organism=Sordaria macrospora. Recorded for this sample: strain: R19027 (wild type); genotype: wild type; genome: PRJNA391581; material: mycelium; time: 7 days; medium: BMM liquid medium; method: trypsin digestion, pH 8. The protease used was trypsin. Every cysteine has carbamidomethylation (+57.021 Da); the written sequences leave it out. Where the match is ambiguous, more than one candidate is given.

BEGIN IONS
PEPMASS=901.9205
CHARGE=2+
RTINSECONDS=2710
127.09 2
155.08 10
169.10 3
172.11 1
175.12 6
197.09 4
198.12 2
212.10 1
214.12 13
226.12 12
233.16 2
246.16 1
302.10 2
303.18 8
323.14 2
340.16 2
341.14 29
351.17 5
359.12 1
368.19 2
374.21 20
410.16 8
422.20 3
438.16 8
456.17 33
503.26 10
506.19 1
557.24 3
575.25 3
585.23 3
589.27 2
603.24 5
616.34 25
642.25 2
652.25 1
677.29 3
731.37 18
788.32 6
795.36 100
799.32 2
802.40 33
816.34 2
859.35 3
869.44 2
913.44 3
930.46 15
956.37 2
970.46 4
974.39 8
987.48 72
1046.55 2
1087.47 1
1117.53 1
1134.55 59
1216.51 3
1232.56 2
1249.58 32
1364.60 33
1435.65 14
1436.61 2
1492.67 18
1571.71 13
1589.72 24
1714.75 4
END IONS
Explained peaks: int PG-CO (127.09); int PG (155.08); y1 (175.12); b2-NH3 (197.09); int NP (212.10); b2 (214.12); int PGA (226.12); y2 (246.16); int ADD (302.10); y3 (303.18); int NPGA (340.16); int PGAD (341.14); b4-NH3 (351.17); int GADD (359.12); b4 (368.19); y4 (374.21); b5-NH3 (422.20); int PGADD (456.17); y5 (503.26); int PGADDF (603.24); y6 (616.34); y7 (731.37); y16++ (795.36); b8-NH3 (799.32); y8 (802.40); y9-NH3 (913.44); y9 (930.46); y10-NH3 (970.46); y10 (987.48); y11-NH3 (1117.53); y11 (1134.55); y12-NH3 (1232.56); y12 (1249.58); y13 (1364.60); y14 (1435.65); y15 (1492.67); y16-H2O (1571.71); y16 (1589.72)
Peptide candidates:
* VNPGADDFGQADLEAGAR: 99%
PTMs: none; Theoretical neutral mass: 1801.8231 Da; Precursor mass error: +1.9 ppm; Share of listed intensity explained: 89%; Bond coverage: 16 of 17; Organism: Sordaria macrospora; Observed mass: 1801.826 Da; Order taken from the database: V1-N2